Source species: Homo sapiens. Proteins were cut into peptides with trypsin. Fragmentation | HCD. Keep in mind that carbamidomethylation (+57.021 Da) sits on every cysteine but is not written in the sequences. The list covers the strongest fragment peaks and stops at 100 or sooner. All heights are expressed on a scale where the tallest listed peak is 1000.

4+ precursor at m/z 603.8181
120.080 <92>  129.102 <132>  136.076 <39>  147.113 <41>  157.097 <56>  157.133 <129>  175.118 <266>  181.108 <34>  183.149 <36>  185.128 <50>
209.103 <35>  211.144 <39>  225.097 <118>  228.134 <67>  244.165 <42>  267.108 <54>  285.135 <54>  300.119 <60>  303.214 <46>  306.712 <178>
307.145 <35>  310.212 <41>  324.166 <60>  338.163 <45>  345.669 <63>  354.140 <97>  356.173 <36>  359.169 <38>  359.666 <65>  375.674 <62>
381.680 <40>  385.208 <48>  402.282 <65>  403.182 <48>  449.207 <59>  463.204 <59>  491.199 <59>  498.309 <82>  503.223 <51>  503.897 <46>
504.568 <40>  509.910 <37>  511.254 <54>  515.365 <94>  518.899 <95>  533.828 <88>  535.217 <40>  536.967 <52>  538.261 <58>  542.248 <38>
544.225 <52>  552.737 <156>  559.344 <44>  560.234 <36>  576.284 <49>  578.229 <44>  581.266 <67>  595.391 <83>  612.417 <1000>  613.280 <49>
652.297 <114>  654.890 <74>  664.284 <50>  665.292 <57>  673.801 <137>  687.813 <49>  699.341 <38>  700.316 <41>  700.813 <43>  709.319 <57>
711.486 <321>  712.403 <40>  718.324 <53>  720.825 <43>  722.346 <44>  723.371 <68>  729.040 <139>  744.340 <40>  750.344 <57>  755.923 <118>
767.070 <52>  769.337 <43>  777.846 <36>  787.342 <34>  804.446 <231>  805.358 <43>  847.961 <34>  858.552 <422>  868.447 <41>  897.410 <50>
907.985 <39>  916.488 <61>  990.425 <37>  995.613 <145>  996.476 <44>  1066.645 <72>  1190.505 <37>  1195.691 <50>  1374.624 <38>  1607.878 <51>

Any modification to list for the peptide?
Yes, specifically carbamylation on the N-terminus.

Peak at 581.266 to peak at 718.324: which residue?
The residue mass of histidine (H) is 137.059, which matches the gap of 137.058.

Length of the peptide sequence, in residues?
Length: 21 residues.

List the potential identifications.
(carb)-AISHEHSPSDLEAHFVPLVKR (confidence 99%)

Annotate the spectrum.
120.080,imm F
175.118,y1
181.108,AH-CO internal
183.149,PL-CO internal
209.103,AH internal
211.144,PL internal
225.097,SH internal
228.134,b2
267.108,HE internal
285.135,HF internal
300.119,PSD internal
303.214,y2
306.712,y5++
310.212,VPL internal
354.140,SHE internal
356.173,AHF internal
359.666,b6++
402.282,y3
403.182,b7++
491.199,SHEH internal
498.309,y8++
515.365,y4
518.899,b14+++
533.828,y9++
542.248,PSDLE internal
552.737,b10++
581.266,b5
595.391,y5-NH3
612.417,y5
613.280,PSDLEA internal
654.890,y11++
673.801,b12++
700.316,b6-H2O
709.319,b13++
711.486,y6
712.403,y12++
718.324,b6
729.040,y19+++
755.923,y13++
777.846,b14++
787.342,b7-H2O
804.446,y14++
805.358,b7
847.961,y15++
858.552,y7
907.985,y16-NH3++
916.488,y16++
995.613,y8
1066.645,y9
1195.691,y10
1607.878,y14

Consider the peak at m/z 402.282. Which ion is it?
The m/z 402.282 peak is y3, meaning the last 3 residues (VKR), charge 1+.

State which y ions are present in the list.
y1, y2, y3, y4, y5, y6, y7, y8, y9, y10, y11, y12, y13, y14, y15, y16 and y19.